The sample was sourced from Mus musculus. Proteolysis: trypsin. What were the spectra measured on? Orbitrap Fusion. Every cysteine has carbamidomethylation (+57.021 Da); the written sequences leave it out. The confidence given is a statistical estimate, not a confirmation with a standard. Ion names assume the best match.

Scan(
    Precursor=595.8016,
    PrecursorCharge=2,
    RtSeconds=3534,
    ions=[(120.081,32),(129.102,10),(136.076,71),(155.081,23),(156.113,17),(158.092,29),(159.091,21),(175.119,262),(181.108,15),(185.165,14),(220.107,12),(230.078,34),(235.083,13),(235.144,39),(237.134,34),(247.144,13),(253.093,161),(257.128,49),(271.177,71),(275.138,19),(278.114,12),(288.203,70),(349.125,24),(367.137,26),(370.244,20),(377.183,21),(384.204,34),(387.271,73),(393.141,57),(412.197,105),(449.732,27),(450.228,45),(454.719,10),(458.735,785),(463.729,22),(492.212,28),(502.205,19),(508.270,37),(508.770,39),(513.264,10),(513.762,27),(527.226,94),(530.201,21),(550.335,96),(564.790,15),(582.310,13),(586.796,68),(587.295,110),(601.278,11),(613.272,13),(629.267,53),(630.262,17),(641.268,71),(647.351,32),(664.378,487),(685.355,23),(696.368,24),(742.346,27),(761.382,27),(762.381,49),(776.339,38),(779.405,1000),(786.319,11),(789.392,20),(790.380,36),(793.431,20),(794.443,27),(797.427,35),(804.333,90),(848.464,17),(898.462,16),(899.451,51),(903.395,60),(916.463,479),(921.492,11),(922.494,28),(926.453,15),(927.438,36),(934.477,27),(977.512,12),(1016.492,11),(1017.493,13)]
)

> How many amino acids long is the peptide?
9 amino acid residues.

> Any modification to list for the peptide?
Yep: formylation on the N-terminus.

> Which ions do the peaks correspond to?
120.081 -> imm. F, 136.076 -> imm. Y, 158.092 -> y1-NH3, 175.119 -> y1, 230.078 -> internal-DN, 237.134 -> internal-VH, 247.144 -> a2, 253.093 -> internal-HD, 257.128 -> b2-H2O, 271.177 -> y2-NH3, 275.138 -> b2, 278.114 -> internal-NY, 288.203 -> y2, 367.137 -> internal-HDN, 370.244 -> y3-NH3, 377.183 -> internal-NYV, 384.204 -> a3, 387.271 -> y3, 393.141 -> internal-DNY, 412.197 -> b3, 449.732 -> y7-H2O²⁺, 458.735 -> y7²⁺, 492.212 -> internal-DNYV, 508.270 -> y8²⁺, 508.770 -> y8²⁺+i, 527.226 -> b4, 530.201 -> internal-HDNY, 550.335 -> y4, 586.796 -> precursor-H2O²⁺, 613.272 -> a5, 641.268 -> b5, 647.351 -> y5-NH3, 664.378 -> y5, 762.381 -> y6-NH3, 776.339 -> a6, 779.405 -> y6, 786.319 -> b6-H2O, 804.333 -> b6, 903.395 -> b7, 916.463 -> y7, 1016.492 -> b8, 1017.493 -> b8+i

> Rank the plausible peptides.
(+27.99)-FVHDNYVIR - 0.90

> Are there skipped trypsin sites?
There are none.